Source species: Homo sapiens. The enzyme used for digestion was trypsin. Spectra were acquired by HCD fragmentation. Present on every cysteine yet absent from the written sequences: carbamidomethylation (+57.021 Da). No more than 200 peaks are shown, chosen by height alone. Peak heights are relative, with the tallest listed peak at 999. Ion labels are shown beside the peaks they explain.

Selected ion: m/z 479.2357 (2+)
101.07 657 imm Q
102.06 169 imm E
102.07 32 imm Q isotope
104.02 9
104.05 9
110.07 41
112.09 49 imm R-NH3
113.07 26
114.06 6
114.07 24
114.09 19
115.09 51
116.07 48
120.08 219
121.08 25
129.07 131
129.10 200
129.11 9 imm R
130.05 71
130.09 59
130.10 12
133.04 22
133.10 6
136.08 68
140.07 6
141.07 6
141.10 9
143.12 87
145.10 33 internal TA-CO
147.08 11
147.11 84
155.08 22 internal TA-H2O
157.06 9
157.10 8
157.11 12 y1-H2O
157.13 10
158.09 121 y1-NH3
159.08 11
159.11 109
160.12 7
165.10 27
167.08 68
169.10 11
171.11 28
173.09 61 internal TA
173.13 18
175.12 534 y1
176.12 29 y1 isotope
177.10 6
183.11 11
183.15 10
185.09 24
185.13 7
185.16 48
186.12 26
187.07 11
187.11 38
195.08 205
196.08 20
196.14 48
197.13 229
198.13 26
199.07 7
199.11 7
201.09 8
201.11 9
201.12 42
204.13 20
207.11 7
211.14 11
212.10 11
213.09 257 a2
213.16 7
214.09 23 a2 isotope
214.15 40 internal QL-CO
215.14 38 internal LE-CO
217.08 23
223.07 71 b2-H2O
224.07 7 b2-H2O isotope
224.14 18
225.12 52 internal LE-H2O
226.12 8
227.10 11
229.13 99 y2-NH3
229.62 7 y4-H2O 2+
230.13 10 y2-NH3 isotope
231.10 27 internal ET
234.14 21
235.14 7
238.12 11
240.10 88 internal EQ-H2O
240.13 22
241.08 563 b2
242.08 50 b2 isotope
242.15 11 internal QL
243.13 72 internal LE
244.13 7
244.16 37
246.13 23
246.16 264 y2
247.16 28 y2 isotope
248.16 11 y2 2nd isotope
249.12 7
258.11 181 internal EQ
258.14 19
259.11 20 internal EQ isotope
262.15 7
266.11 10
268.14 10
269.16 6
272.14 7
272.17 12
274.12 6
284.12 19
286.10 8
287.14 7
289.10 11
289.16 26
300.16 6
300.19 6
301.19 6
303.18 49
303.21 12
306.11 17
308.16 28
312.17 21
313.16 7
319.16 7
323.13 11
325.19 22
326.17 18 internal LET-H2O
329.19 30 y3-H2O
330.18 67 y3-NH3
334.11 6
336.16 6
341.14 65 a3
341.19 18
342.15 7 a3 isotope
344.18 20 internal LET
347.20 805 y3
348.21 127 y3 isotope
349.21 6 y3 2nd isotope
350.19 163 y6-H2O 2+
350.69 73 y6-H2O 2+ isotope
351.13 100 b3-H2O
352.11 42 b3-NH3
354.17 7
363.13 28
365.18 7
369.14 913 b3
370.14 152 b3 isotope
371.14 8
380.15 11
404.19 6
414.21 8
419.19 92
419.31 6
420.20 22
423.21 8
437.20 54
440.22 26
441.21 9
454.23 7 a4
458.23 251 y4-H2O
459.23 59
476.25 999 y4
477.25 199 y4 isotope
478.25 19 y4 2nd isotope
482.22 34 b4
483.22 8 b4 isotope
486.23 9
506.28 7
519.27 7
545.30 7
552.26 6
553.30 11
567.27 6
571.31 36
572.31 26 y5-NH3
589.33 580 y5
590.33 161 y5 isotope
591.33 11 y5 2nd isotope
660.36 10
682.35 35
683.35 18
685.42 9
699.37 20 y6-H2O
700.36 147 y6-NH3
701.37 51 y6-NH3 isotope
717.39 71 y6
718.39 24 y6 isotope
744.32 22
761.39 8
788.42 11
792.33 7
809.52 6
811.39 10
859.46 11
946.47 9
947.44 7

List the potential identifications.
[-17.0265]-QEQLETAR
Confidence in the match: 99%
Also possible: nothing close

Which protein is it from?
Glycerol-3-phosphate dehydrogenase, mitochondrial (GPD2, P43304), residues 589 to 596.

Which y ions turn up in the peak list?
y1, y2, y3, y4, y5 and y6.

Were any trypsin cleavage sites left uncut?
Count: 0.